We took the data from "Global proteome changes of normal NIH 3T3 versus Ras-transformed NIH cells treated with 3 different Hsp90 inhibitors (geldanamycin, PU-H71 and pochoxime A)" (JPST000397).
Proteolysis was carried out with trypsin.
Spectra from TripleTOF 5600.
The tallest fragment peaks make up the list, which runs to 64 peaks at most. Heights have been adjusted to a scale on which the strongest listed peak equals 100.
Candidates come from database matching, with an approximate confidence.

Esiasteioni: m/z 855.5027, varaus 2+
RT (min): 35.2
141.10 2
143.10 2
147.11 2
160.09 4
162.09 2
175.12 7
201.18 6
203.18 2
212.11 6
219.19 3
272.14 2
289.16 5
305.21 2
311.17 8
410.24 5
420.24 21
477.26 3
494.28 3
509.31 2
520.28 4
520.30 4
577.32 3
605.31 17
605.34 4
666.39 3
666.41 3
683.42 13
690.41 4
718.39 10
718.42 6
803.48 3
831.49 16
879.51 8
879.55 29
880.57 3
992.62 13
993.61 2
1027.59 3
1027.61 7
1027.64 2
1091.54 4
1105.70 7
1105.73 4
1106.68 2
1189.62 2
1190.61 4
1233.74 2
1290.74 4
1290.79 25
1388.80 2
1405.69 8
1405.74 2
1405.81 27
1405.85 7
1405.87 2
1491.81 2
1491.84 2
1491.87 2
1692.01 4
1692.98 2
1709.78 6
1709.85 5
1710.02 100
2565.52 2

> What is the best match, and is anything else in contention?
(itraq8)-DGQILPVPNVVVR (prob. 0.90)

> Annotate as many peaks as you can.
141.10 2 ?
143.10 2 ?
147.11 2 ?
160.09 4 ?
162.09 2 ?
175.12 7 y1
201.18 6 ?
203.18 2 ?
212.11 6 ?
219.19 3 ?
272.14 2 ?
289.16 5 ?
305.21 2 tag ion
311.17 8 internal VPN
410.24 5 internal VPNV
420.24 21 b1
477.26 3 b2
494.28 3 ?
509.31 2 internal PNVVV
520.28 4 ?
520.30 4 ?
577.32 3 a3
605.31 17 b3
605.34 4 ?
666.39 3 y6-17
666.41 3 ?
683.42 13 y6
690.41 4 a4
718.39 10 b4
718.42 6 ?
803.48 3 ?
831.49 16 b5
879.51 8 ?
879.55 29 y8
880.57 3 ?
992.62 13 y9
993.61 2 ?
1027.59 3 ?
1027.61 7 b7
1027.64 2 ?
1091.54 4 ?
1105.70 7 y10
1105.73 4 ?
1106.68 2 ?
1189.62 2 ?
1190.61 4 ?
1233.74 2 ?
1290.74 4 ?
1290.79 25 y12
1388.80 2 ?
1405.69 8 ?
1405.74 2 ?
1405.81 27 ?
1405.85 7 ?
1405.87 2 ?
1491.81 2 ?
1491.84 2 ?
1491.87 2 ?
1692.01 4 ?
1692.98 2 ?
1709.78 6 ?
1709.85 5 ?
1710.02 100 prec
2565.52 2 ?

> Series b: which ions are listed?
b1, b2, b3, b4, b5 and b7.